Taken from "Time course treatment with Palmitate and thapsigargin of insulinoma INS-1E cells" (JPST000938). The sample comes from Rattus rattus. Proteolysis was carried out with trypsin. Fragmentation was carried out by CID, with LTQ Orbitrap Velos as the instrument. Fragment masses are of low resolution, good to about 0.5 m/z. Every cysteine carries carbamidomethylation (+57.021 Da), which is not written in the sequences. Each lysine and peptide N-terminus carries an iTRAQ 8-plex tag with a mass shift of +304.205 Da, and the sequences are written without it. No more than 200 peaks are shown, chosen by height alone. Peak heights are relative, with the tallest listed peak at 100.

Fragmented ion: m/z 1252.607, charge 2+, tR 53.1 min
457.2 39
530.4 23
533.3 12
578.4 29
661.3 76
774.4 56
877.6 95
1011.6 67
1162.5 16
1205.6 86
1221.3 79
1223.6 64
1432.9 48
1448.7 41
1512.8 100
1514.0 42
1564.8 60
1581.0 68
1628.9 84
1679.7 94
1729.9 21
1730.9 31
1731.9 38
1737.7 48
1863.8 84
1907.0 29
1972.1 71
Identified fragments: y5 (533.3) | y8 (774.4) | y14 (1512.8) | b2 (578.4) | b5 (877.6) | b8 (1205.6) | b12 (1730.9) | b15 (1972.1) | y14 M+1 (1514.0) | b12 M+1 (1731.9)
Leading candidate: ICALDDNVCM[Oxidation]AFAGLTADAR, probable, 90%
Calculated mass: 2503.1812 Da